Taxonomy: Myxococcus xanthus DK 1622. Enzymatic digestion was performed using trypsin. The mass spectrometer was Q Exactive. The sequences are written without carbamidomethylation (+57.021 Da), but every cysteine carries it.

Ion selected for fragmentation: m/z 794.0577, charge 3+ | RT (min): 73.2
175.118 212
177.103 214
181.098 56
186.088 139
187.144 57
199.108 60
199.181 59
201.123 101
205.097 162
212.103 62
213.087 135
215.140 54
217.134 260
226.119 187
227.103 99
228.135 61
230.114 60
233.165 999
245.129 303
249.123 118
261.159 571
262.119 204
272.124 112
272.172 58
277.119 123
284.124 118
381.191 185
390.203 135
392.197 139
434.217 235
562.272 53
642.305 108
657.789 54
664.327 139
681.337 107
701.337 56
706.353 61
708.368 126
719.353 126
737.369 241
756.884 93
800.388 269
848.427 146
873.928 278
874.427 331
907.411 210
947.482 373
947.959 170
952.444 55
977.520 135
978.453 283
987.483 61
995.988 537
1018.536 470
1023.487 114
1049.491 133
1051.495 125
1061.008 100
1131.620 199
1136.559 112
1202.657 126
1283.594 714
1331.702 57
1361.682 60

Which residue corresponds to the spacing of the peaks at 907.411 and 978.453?
The step is 71.042; alanine (A) has residue mass 71.037 and matches it.

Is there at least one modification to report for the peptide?
No reportable modification.

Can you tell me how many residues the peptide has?
Length: 21 residues.

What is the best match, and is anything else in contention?
IFEPFFSTKPHAAGMGLDVCR
Posterior probability: 0.99

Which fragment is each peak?
175.118 is y1; 434.217 is y3; 719.353 is y6; 907.411 is y8; 978.453 is y9; 1049.491 is y10; 1283.594 is y12; 642.305 is y12++; 706.353 is y13++; 756.884 is y14++; 800.388 is y15++; 873.928 is y16++; 995.988 is y18++; 664.327 is y18+++; 261.159 is b2; 390.203 is b3; 1331.702 is b11; 737.369 is b13++; 701.337 is y6-H2O; 987.483 is y18-NH3++; 1051.495 is y19-H2O++; 233.165 is a2; 199.108 is internal EP-CO; 217.134 is internal PF-CO; 227.103 is internal EP; 245.129 is internal PF; 249.123 is internal FE-CO; 277.119 is internal FE; 392.197 is internal PFF; 874.427 is y16++ isotope